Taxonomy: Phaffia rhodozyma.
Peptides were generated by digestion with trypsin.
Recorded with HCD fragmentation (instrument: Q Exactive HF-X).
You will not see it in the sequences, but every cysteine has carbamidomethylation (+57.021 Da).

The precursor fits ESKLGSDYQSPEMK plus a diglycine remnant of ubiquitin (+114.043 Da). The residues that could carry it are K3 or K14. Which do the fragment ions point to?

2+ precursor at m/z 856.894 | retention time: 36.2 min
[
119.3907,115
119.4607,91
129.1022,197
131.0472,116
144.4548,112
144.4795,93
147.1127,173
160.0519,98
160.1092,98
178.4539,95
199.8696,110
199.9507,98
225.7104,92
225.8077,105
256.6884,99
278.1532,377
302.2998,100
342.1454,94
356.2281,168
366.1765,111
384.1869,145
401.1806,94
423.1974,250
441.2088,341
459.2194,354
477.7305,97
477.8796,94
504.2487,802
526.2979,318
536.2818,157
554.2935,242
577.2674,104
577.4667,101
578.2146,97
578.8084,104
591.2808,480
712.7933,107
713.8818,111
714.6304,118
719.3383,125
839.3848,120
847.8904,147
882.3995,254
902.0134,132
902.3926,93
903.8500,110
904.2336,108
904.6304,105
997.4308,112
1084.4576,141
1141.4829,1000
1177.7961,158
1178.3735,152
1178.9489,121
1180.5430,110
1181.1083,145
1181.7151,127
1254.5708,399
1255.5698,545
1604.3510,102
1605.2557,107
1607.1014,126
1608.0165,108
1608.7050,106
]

Looking at y4 at 504.2487, y5 at 591.2808 and y10 at 1141.4829, the match is with K3, not with K14. Modified at K3: ESK(+114.04)LGSDYQSPEMK.

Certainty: 0.99
Ions assigned:
m/z 1141.4829: y10
m/z 504.2487: y4
m/z 1255.5698: y11 isotope
m/z 591.2808: y5
m/z 1254.5708: y11
m/z 278.1532: y2
m/z 459.2194: b3
m/z 441.2088: b3-H2O
m/z 882.3995: y7
m/z 554.2935: b4-H2O
m/z 129.1022: y1-H2O
m/z 147.1127: y1
m/z 356.2281: int(K(+114.04)L)
m/z 847.8904: prec-H2O++
m/z 1084.4576: y9
m/z 719.3383: y6
m/z 997.4308: y8